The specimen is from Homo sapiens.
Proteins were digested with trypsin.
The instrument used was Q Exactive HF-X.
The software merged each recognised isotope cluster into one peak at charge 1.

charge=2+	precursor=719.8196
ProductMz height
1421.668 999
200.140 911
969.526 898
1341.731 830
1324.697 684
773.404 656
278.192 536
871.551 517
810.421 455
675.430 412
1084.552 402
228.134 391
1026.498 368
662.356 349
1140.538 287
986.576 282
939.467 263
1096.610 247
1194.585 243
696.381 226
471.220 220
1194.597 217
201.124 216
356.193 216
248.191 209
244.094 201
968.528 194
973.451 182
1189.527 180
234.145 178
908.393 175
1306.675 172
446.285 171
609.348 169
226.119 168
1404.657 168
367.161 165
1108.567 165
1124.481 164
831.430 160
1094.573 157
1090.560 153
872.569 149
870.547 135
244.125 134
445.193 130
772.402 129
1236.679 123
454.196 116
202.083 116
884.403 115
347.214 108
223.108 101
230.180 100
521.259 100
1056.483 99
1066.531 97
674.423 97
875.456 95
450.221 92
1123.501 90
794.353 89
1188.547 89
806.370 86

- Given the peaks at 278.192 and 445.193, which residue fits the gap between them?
  They sit 167.001 apart, and that matches serine (S) with phosphorylation (residue mass 166.998).

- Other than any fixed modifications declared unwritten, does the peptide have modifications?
  Yes. What should be reported: phosphorylation on S10 and a heavy SILAC label on R12.

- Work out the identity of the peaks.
  278.192: y2 +PR(+6.02), 445.193: y3 +S(+79.97), 794.353: y6 +SYV, 908.393: y7 +N, 1124.481: y9 +SE, 201.124: b2 +SL, 347.214: y3-H3PO4, 446.285: y4-H3PO4, 609.348: y5-H3PO4, 696.381: y6-H3PO4, 810.421: y7-H3PO4, 939.467: y8-H3PO4, 1026.498: y9-H3PO4, 1140.538: y10-H3PO4

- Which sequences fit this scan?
  SLNSENSYVS(+79.97)PR(+6.02) [confident, 99%]

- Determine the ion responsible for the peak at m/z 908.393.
  The ion y7 accounts for m/z 908.393: the last 7 residues (NSYVSPR), charge 1+.